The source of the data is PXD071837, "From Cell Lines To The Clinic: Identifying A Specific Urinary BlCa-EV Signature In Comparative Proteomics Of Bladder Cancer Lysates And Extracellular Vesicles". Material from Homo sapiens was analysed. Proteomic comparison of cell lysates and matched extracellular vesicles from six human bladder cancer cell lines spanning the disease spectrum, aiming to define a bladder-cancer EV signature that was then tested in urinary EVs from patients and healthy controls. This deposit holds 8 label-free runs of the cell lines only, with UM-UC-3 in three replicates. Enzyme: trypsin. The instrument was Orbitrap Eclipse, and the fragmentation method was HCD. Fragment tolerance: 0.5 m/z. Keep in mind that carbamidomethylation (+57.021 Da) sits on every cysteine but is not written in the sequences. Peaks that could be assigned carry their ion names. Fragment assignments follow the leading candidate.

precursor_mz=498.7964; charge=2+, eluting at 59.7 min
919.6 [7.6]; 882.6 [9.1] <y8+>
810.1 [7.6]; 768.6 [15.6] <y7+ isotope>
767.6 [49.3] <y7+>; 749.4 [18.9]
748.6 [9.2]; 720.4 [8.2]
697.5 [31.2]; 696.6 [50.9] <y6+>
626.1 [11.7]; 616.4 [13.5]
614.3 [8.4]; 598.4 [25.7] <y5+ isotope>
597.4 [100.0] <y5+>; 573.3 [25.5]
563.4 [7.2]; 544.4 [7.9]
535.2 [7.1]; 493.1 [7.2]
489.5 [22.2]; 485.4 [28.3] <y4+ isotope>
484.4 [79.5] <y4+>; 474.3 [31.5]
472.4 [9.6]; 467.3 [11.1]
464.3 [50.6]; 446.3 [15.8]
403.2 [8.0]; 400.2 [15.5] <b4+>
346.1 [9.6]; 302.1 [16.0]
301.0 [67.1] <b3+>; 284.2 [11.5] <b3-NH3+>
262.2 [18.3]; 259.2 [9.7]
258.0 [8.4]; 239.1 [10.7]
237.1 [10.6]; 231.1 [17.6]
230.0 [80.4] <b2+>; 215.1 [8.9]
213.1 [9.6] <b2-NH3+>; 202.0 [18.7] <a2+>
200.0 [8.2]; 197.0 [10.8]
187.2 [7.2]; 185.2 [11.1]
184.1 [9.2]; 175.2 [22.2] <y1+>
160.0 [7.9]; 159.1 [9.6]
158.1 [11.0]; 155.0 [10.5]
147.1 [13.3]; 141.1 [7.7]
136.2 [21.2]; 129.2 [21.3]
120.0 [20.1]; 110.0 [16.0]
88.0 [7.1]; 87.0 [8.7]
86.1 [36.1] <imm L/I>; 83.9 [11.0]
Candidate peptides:
- NDAVLPLVR - 99%
Modified residues: none
Elemental formula: C44H77N13O13
Calculated mass: 995.5764 Da
Mass error: +1.9 ppm
Intensity explained: 49%
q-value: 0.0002
Protein: Ras GTPase-activating protein 2 (RASA2, Q15283)
Neutral mass: 995.578 Da
Order not fixed by the main ion series: P6-V8